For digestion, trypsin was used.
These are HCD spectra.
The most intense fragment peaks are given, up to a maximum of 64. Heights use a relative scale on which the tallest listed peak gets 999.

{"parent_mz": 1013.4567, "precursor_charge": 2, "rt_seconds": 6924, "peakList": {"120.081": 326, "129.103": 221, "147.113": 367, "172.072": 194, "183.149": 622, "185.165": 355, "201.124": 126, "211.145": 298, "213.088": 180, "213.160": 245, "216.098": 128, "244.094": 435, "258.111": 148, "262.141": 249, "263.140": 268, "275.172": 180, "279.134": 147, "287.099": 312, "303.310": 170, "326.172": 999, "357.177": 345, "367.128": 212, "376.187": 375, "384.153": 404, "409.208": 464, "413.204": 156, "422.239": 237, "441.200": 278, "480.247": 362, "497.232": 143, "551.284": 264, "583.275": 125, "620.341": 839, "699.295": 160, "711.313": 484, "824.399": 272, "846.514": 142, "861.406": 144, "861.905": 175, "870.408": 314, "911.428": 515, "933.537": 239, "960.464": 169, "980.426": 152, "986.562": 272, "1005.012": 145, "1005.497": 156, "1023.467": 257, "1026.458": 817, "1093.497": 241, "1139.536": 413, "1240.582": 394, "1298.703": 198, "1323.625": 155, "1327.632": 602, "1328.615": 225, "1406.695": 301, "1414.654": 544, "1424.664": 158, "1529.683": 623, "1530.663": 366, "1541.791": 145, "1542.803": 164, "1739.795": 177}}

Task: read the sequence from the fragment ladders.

A precursor at m/z 1013.4567 with charge 2+ means a neutral mass of 2024.899 Da.

Take water plus a proton (19.018) as the start and read the y series from the C-terminus:
y1 147.113: +128.095 = K
y2 262.141: +115.028 = D
y3 409.208: +147.067 = F
y4 480.247: +71.039 = A
y5 551.284: +71.037 = A
y6 711.313: +160.029 = C(+57.02)
y7 824.399: +113.086 = L/I
y8 911.428: +87.029 = S
y9 1026.458: +115.030 = D
y10 1139.536: +113.078 = L/I
y11 1240.582: +101.046 = T
y12 1327.632: +87.050 = S
y13 1414.654: +87.022 = S
y14 1529.683: +115.029 = D
Interval from the last y ion to the full peptide (MH+): 496.22 = a gap (residues unknown)

b ladder as read from the N-terminus, with a proton (1.007) as the base:
b2 172.072: +171.065 = a gap that may be G + N (this step gives no order)
b3 287.099: +115.027 = D
b4 384.153: +97.054 = P
b5 497.232: +113.079 = L/I
b7 699.295: +202.063 = a gap that may be A + M, or D + S (this step gives no order)

That gives [171.065]DPLDSSTLDSLC[Carbamidomethyl]AAFDK; these steps do not settle the rest. L stands for leucine or isoleucine, which have the same mass.

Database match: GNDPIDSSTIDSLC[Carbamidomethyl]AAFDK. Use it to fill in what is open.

GN weighs 171.064, for the gap of 171.065.
Calculated mass 2024.900 Da; observed 2024.899 Da.

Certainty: confident, 99%
Annotated peaks: 120.08 = immonium F; 129.10 = y1-18; 147.11 = y1; 172.07 = b2; 183.15 = int(PI-28); 201.12 = int(SL); 211.15 = int(PI); 213.09 = int(DP); 262.14 = y2; 287.10 = b3; 326.17 = int(DPI); 367.13 = b4-17; 384.15 = b4; 409.21 = y3; 413.20 = int(PIDS); 441.20 = int(DPID); 480.25 = y4; 497.23 = b5; 551.28 = y5; 699.30 = b7; 711.31 = y6; 824.40 = y7; 861.41 = y16-18^2; 861.91 = y16-17^2; 870.41 = y16^2; 911.43 = y8; 1026.46 = y9; 1139.54 = y10; 1240.58 = y11; 1327.63 = y12; 1414.65 = y13; 1529.68 = y14